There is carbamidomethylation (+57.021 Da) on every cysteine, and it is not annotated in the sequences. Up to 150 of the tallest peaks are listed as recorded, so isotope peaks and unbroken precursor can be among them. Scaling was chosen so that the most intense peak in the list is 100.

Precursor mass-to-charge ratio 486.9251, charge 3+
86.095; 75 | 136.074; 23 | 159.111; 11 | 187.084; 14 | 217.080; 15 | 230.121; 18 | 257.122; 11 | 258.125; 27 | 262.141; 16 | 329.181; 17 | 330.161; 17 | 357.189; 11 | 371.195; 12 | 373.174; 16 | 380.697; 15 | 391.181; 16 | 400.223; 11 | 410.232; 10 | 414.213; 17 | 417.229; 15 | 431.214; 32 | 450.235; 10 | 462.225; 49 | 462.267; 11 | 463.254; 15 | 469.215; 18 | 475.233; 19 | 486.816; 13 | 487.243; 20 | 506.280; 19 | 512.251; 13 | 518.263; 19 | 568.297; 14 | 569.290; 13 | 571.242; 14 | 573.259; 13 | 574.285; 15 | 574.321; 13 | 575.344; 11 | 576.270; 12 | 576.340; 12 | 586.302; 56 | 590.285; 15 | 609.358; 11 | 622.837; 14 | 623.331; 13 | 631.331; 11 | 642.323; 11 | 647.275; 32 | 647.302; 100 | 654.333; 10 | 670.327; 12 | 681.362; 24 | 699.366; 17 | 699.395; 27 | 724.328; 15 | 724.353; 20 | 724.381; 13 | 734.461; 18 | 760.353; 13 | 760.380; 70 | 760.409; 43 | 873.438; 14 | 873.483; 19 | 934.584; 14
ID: AWTQVLLGQAEDK
Reliability: confident
Lower-ranked matches: n/a
Modifications: none; Chemical formula: C65H103N17O21; Error: +1.4 ppm; Observed mass: 1457.753 Da; Order not fixed by the main ion series: A1-W2, T3-V5, D12-K13
Assigned peaks: 262.14 y2, 391.18 y3, 462.23 y4, 590.29 y5, 647.30 y6, 760.38 y7, 380.70 y7^2, 873.48 y8, 258.13 b2, 586.30 b5, 699.40 b6, 373.17 y3-H2O, 573.26 y5-NH3, 469.22 b4-H2O, 568.30 b5-H2O, 681.36 b6-H2O, 329.18 internal TQV, 86.10 Imm-L/I

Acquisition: The biological material was derived from Homo sapiens. The digestion used trypsin. Data acquired on TripleTOF 5600.